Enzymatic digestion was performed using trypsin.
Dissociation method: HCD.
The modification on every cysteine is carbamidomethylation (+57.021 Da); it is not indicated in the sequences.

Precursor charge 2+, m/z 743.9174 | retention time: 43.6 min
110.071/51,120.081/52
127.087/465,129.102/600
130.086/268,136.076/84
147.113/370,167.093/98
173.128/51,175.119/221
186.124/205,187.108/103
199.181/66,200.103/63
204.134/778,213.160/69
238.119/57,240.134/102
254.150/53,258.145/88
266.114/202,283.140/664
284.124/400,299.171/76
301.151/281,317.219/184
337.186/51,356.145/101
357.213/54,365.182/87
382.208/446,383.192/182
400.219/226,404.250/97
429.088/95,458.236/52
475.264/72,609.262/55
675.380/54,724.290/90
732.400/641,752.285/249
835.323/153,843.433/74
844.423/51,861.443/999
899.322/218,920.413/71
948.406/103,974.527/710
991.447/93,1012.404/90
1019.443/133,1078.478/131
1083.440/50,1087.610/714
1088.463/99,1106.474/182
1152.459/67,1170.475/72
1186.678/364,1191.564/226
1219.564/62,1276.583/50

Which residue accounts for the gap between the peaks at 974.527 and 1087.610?
Taking the difference yields 113.083, in agreement with leucine or isoleucine (L/I), residue mass 113.084.

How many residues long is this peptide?
Number of residues: 13.

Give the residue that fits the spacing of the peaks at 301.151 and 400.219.
The gap amounts to 99.068; the matching residue is valine (V) at residue mass 99.068.

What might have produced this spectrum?
(carb)-EKVLIEGSINSVR, probability 0.99

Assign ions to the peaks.
- y1, 175.12
- SV internal, 187.11
- VL internal, 213.16
- GSI-H2O internal, 240.13
- GSI internal, 258.15
- b2-H2O, 283.14
- b2-NH3, 284.12
- b2, 301.15
- b3-H2O, 382.21
- b3-NH3, 383.19
- b3, 400.22
- y4-NH3, 458.24
- y4, 475.26
- y6, 675.38
- y7, 732.40
- y8-H2O, 843.43
- y8-NH3, 844.42
- y8, 861.44
- y9, 974.53
- y10, 1087.61
- y11, 1186.68

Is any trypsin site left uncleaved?
Yes, 1: after K2.